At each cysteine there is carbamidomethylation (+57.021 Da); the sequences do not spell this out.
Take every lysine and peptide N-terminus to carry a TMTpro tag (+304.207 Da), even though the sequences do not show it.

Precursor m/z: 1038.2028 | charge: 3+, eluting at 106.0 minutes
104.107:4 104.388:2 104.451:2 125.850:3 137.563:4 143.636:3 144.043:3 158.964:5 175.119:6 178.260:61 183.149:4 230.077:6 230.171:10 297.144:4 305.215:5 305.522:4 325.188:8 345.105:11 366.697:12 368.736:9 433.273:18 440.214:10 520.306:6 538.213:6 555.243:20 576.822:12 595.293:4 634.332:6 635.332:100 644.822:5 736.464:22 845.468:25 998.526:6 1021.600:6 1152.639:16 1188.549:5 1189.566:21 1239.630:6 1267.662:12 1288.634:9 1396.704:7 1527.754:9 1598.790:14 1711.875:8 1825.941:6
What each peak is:
* 175.119 = y1
* 736.464 = y3
* 368.736 = y3++
* 1021.600 = y6
* 1152.639 = y7
* 576.822 = y7++
* 1267.662 = y8
* 634.332 = y8++
* 1396.704 = y9
* 1527.754 = y10
* 1598.790 = y11
* 1711.875 = y12
* 1239.630 = y19++
* 433.273 = b1
* 520.306 = b2
* 635.332 = b3
* 845.468 = b5
* 1189.566 = b8
* 1288.634 = b9
* 230.077 = internal ND
* 325.188 = internal PLN
* 345.105 = internal NDD
* 440.214 = internal DPLN
* 555.243 = internal PLNDD
* 305.215 = cleaved tag
Peptide call: QSDPLNDDVLLAMEDMGLDKER
Chance of being right: 99%
Modified residues: only the fixed ones
Molecular formula: C119[13C]14H220N30[15N]4O46S2
Monoisotopic mass: 3111.5713 Da
Mass error: +4.9 ppm
Backbone bonds with an ion: 15 of 21
Protein: Serine/threonine-protein kinase SIK3 (Sik3, Q6P4S6)
Observed mass: 3111.587 Da

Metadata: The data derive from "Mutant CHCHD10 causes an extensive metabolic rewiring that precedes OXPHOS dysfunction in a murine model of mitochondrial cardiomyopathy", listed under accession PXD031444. Source species: Mus musculus. Sample details: material: heart. Digestion: trypsin. Instrument: Orbitrap Fusion Lumos (fragmentation by HCD).